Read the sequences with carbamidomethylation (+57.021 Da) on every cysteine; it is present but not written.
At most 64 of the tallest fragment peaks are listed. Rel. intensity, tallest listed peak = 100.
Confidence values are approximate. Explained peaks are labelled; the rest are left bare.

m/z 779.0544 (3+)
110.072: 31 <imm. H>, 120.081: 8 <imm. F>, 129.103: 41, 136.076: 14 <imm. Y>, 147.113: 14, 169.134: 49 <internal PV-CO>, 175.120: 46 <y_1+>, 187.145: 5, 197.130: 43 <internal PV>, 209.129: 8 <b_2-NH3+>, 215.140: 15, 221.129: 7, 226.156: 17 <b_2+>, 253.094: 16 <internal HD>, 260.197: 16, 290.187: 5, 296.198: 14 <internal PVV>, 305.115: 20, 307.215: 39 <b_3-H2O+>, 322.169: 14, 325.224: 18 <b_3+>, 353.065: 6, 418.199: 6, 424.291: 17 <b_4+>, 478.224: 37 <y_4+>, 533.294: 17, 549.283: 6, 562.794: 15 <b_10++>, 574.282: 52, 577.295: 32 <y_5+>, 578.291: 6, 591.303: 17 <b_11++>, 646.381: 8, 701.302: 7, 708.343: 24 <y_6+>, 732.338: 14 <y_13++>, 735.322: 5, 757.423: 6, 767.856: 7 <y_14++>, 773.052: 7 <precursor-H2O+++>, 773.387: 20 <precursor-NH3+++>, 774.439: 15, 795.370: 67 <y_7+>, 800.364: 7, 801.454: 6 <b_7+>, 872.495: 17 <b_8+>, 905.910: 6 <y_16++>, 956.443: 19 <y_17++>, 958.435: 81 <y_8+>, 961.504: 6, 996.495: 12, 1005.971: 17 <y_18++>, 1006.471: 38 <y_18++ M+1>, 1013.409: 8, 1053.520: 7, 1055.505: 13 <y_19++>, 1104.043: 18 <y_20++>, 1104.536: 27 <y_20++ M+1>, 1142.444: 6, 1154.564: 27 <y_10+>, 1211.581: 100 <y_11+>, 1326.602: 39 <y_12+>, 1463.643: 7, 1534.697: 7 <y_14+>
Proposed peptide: KPVVTFQ[Deamidated]AHDGPVYSMVSTDR
Assignment confidence: 0.99
Modified residues: deamidation on Q7 | Calculated mass: 2334.1314 Da | Mass error: +4.3 ppm | Share of listed intensity explained: 75% | Protein: THO complex subunit 6 (THOC6, Q86W42) | Protein's organism: Homo sapiens | Precursor neutral mass: 2334.141 Da | Residues the ladder does not order: F6-Q7, P12-V13, S18-D20

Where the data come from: The sample was obtained from Homo sapiens. The enzyme used for digestion was trypsin. The method of fragmentation was HCD.